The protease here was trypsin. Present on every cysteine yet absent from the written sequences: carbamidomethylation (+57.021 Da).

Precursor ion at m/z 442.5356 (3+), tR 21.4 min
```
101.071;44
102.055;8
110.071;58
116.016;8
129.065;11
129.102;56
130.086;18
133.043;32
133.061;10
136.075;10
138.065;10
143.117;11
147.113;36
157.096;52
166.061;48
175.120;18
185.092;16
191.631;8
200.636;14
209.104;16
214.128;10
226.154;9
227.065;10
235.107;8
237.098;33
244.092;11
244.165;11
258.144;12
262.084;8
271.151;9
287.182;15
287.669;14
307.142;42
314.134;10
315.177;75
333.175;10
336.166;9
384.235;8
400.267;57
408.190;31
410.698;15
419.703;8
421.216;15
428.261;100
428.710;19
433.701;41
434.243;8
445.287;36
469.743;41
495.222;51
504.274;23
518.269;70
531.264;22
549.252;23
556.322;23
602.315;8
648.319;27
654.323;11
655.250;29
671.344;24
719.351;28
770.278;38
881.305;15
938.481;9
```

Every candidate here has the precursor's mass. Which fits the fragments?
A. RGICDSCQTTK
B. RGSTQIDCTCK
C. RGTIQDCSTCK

Option C. b and y ions with a match: 2 for A, 4 for B and 11 for C.

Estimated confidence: high
Interpreted peaks: immonium Q 101.07, y1-H2O 129.10, y1-NH3 130.09, immonium C(cam) 133.04, y1 147.11, b2 214.13, a3 287.18, y2 307.14, b3 315.18, a4 400.27, y3 408.19, b4 428.26, y4 495.22, b5 556.32, b6-NH3 654.32, y5 655.25, b6 671.34, y6 770.28, y7-NH3 881.31